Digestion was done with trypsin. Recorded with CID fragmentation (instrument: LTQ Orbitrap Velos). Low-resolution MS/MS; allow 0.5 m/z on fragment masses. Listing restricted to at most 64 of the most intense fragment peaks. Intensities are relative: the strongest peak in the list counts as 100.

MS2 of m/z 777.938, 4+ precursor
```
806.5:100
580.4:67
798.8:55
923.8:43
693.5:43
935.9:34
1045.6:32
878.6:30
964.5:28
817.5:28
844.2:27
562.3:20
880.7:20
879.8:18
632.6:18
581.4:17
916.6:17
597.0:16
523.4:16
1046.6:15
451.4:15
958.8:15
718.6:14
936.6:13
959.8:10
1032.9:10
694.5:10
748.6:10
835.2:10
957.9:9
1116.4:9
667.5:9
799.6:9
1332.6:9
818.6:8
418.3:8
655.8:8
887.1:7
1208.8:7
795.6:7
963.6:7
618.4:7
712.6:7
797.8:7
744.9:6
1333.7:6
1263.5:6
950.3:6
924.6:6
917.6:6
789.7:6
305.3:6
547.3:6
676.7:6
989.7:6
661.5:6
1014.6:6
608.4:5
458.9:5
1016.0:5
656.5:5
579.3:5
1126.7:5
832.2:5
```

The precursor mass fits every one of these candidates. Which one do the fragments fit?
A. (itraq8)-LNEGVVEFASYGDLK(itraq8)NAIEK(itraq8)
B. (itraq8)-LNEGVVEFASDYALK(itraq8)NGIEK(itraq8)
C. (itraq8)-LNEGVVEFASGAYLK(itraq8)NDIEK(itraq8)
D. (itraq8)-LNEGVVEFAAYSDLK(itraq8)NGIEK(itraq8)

Answer: A
How many b and y ions does each candidate match? 20 for A, 16 for B, 16 for C and 16 for D.

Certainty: 99%
Labelled peaks: 418.3 = b1+; 451.4 = y1+; 523.4 = b7++; 562.3 = y2-H2O+; 580.4 = y2+; 581.4 = y2+ iso1; 597.0 = b8++; 632.6 = b9++; 661.5 = b3+; 693.5 = y3+; 694.5 = y3+ iso1; 712.6 = y7++; 718.6 = b4+; 748.6 = b11-H2O++; 798.8 = y9++; 817.5 = b5+; 818.6 = b5+ iso1; 878.6 = y5+; 879.8 = y5+ iso1; 916.6 = b6+; 917.6 = b6+ iso1; 923.8 = y11++; 1032.9 = y13++; 1045.6 = b7+; 1046.6 = b7+ iso1; 1116.4 = b15++; 1208.8 = b17++